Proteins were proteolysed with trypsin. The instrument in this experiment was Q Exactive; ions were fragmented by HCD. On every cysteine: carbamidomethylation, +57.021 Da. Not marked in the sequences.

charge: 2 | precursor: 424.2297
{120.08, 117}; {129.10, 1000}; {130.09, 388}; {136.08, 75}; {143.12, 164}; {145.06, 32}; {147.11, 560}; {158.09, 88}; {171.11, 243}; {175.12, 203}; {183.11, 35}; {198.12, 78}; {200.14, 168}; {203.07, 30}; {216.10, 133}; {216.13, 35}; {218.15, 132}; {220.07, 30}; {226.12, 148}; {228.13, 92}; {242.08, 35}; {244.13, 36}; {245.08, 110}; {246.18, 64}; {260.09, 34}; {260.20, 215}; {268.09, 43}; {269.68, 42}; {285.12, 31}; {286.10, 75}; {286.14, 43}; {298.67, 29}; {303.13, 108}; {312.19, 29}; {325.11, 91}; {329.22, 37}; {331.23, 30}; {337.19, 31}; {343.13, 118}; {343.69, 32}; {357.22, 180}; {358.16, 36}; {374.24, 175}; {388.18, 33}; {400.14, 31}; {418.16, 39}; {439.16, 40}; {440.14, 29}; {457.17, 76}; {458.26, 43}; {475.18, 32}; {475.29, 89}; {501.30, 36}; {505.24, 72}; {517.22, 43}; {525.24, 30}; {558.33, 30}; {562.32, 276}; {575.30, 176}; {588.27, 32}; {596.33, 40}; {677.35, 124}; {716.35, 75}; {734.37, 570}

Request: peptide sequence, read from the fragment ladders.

The neutral mass calculated from the precursor m/z 424.2297 and charge 2+ is 846.445 Da.

The y ions, taken from the C-terminus, build up from water plus a proton (19.018):
y1 147.11: +128.09 = K
y2 260.20: +113.09 = L/I
y3 374.24: +114.04 = N
y4 475.29: +101.05 = T
y5 562.32: +87.03 = S
y6 677.35: +115.03 = D
y7 734.37: +57.02 = G
Gap from the last y ion to MH+: 113.08 = L/I

From the N-terminus, the b series, with one proton (1.007) as its origin:
b2 171.11: +170.10 = a gap that may be A + V, or G + L/I (this step gives no order)
b3 286.14: +115.03 = D
b? 588.27: +302.13 = a gap (residues unknown)
From the last b ion up to MH+ less water: 241.17 = a gap that may be K + L/I (this step gives no order)

The peptide LGDSTNLK is the match, with a theoretical mass of 846.445 Da. Telling L from I takes more than these masses.

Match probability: 0.99
Assigned peaks:
147.11: y1
260.20: y2
374.24: y3
475.29: y4
562.32: y5
677.35: y6
734.37: y7
171.11: b2
286.14: b3
588.27: b6
129.10: y1-H2O
130.09: y1-NH3
357.22: y3-NH3
458.26: y4-NH3
143.12: a2
200.14: int. NL-CO
203.07: int. DS
216.10: int. TN
228.13: int. NL
242.08: int. GDS-H2O
260.09: int. GDS
285.12: int. STN-H2O
303.13: int. STN
418.16: int. DSTN